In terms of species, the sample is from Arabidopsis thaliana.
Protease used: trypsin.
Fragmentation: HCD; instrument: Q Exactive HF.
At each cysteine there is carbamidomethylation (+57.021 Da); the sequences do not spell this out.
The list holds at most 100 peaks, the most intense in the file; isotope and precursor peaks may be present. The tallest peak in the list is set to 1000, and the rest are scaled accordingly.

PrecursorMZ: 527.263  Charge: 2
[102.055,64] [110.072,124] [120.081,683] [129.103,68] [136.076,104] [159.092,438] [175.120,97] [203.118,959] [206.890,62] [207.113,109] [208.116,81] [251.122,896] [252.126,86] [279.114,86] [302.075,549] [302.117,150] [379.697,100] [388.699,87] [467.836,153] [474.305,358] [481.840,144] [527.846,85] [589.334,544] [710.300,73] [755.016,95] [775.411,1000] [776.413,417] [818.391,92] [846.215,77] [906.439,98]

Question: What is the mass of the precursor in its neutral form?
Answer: Take the m/z, subtract 1.00728, multiply what remains by 2, and you get 1052.511 Da.

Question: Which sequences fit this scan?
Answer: FMWDVISR (very strong)

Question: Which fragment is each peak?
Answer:
- 775.411: y6
- 251.122: a2
- 120.081: immonium F
- 589.334: y5
- 159.092: immonium W
- 776.413: y6 iso1
- 474.305: y4
- 302.117: internal WD
- 379.697: y6-NH3^2
- 906.439: y7
- 175.120: y1
- 252.126: a2 iso1
- 279.114: b2

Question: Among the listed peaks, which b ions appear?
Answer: b2.